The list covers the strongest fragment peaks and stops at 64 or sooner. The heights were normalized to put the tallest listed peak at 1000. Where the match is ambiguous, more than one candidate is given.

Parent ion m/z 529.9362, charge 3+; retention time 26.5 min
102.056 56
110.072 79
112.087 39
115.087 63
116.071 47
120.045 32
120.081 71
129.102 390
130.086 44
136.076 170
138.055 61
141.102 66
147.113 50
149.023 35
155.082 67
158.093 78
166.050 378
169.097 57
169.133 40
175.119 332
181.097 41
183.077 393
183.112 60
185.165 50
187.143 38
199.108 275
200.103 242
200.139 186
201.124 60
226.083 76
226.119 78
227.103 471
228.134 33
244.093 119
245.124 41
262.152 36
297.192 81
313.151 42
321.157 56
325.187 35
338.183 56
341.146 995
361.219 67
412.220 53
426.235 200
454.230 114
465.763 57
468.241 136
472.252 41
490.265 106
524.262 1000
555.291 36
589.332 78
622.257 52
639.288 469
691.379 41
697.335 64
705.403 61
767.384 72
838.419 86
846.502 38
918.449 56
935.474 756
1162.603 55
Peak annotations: y1 175.119, y2 338.183, y3 524.262, y4 639.288, y5 767.384, y6 838.419, y7 935.474, y7++ 468.241, y9 1162.603, b2 200.103, y1-NH3 158.093, y2-NH3 321.157, y4-NH3 622.257, y7-NH3 918.449, b2-NH3 183.077, int PA-CO 141.102, int PA 169.097, int PE-CO 199.108, int AK 200.139, int EN-H2O 226.083, int QP 226.119, int PE 227.103, int NI 228.134, int EN 244.093, int PAK 297.192, int NIP 325.187, int PEN 341.146, int PAKN(deam) 412.220, int PENI 454.230, immonium E 102.056, immonium R-NH3 112.087, immonium Y 136.076
Proposed peptides:
#1 AQPENIPAKN(deam)WYR, probability 0.99
Formula: C72H106N20O21
Calculated monoisotopic mass: 1586.7841 Da
Taxon: Homo sapiens
Precursor neutral mass: 1586.787 Da
Order not shown by the fragments: A1-Q2, P3-E4, N5-I6

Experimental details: Organism(s): Homo sapiens. Conditions of this sample: material: cell culture supernatant; extract: secreted protein fraction; treatment: interleukin 1-beta; method: data-dependent LC-MS/MS, Q Exactive, label-free. The protease here was trypsin. Tandem mass spectra were obtained by HCD.